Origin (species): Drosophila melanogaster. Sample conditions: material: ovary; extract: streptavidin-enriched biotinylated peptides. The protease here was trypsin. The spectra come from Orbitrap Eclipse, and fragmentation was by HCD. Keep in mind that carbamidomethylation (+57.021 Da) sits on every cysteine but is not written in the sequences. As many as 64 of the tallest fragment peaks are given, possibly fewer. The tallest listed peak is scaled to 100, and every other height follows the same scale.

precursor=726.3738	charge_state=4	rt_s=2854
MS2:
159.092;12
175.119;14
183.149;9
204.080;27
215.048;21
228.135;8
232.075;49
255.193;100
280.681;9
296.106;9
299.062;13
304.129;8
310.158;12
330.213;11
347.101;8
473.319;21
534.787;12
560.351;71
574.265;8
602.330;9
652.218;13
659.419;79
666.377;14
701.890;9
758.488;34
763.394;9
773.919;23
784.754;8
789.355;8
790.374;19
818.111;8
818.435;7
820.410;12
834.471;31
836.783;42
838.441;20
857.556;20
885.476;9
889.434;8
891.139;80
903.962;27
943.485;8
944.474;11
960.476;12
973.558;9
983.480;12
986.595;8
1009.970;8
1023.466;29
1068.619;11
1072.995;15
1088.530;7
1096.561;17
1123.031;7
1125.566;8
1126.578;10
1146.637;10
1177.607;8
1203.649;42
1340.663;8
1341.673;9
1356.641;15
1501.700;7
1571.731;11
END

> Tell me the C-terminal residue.
R (arginine).

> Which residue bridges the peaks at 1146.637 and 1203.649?
The separation is 57.012, consistent with glycine (G) at residue mass 57.021.

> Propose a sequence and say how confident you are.
ACYGVLRYIMESGAKGCEVVVSGKLR
How sure: confident

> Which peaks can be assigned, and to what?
{"y24+++": 891.139, "y6": 659.419, "y5": 560.351, "b2": 232.075, "y11": 1203.649, "y23+++": 836.783, "y7": 758.488, "b18++": 1023.466, "y17++": 903.962, "a2": 204.080, "y15++": 773.919, "y4": 473.319, "y8": 857.556, "y16++": 838.441, "b9": 1096.561, "b19++": 1072.995, "b11": 1356.641, "y1": 175.119, "y12++": 666.377, "b7": 820.410, "b8": 983.480, "y25+++": 944.474, "y6++": 330.213, "b14": 1571.731, "y10": 1146.637, "y13++": 701.890, "y11++": 602.330, "y5++": 280.681, "y21+++": 784.754, "y9": 986.595, "internal GCE": 347.101}

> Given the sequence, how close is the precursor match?
The theoretical m/z is 726.3739, which gives an error of -0.1 ppm.

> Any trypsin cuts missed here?
Yes, 3: after R7, K15 and K24.

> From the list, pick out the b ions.
b2, b7, b8, b9, b11, b14, b18 and b19.

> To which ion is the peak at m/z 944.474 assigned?
m/z 944.474 represents y25+++, namely the last 25 residues (CYGVLRYIMESGAKGCEVVVSGKLR), charge 3+.